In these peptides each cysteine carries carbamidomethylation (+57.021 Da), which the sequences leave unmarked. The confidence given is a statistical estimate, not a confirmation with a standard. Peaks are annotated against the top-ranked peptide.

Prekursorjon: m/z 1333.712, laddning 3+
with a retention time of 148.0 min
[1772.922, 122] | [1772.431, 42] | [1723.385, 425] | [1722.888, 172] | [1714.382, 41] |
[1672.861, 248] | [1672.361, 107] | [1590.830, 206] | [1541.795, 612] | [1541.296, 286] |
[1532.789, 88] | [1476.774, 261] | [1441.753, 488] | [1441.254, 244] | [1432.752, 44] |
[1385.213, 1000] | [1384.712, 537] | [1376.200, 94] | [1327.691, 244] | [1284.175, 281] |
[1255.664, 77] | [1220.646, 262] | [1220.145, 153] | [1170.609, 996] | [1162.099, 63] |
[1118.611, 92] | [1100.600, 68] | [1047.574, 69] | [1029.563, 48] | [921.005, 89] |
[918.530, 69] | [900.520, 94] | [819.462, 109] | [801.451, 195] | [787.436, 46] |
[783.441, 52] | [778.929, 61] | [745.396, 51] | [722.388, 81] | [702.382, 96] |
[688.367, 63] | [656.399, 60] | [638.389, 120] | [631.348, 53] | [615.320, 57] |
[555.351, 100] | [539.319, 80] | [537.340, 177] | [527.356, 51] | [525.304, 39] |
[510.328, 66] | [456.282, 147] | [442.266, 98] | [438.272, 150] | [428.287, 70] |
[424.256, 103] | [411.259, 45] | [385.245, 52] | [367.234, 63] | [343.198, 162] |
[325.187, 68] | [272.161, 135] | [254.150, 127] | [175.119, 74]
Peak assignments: {"y1": 175.119, "y6": 631.348, "y7": 745.396, "y11^2": 615.320, "y13^2": 722.388, "y14^2": 778.929, "y17^2": 921.005, "y21^2": 1170.609, "y22^2": 1220.145, "y23^2": 1255.664, "y24^2": 1284.175, "y25^2": 1327.691, "y26^2": 1384.712, "y27^2": 1441.254, "y28^2": 1476.774, "y29^2": 1541.296, "y30^2": 1590.830, "y31^2": 1672.361, "y32^2": 1722.888, "y33^2": 1772.431, "b3": 272.161, "b4": 385.245, "b5": 456.282, "b6": 555.351, "b7": 656.399, "b8": 819.462, "b9": 918.530, "b10": 1047.574, "b11": 1118.611, "y21-NH3^2": 1162.099, "y26-NH3^2": 1376.200, "y29-NH3^2": 1532.789, "y32-NH3^2": 1714.382, "b3-H2O": 254.150, "b4-H2O": 367.234, "b5-H2O": 438.272, "b6-H2O": 537.340, "b7-H2O": 638.389, "b8-H2O": 801.451, "b9-H2O": 900.520, "b10-H2O": 1029.563, "b11-H2O": 1100.600, "a5": 428.287, "a6": 527.356, "internal-GAVP": 325.187, "internal-GTLA": 343.198, "y22^2 iso1": 1220.646, "y26^2 iso1": 1385.213, "y27^2 iso1": 1441.753, "y29^2 iso1": 1541.795, "y31^2 iso1": 1672.861, "y32^2 iso1": 1723.385, "y33^2 iso1": 1772.922}
Sequence: LGTLAVTYVEAINSGAVPCLENAVITLAQRENSAAVQR
Chance of being right: 99%
Could also be: none in contention
Modified residues: only the fixed ones; Calculated monoisotopic mass: 3998.0895 Da; Matched intensity: 93%; From protein: Guanylate-binding protein 6 (GBP6, Q6ZN66); Protein positions: 292-329; Organism: Homo sapiens

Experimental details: Species sampled: Homo sapiens. Sample details: material: stimulated saliva; extract: LysC and trypsin digest; method: nano-LC C18 reversed phase, Q Exactive HF, top12 DDA HCD. Peptides were produced with trypsin as the protease. Fragmented using HCD.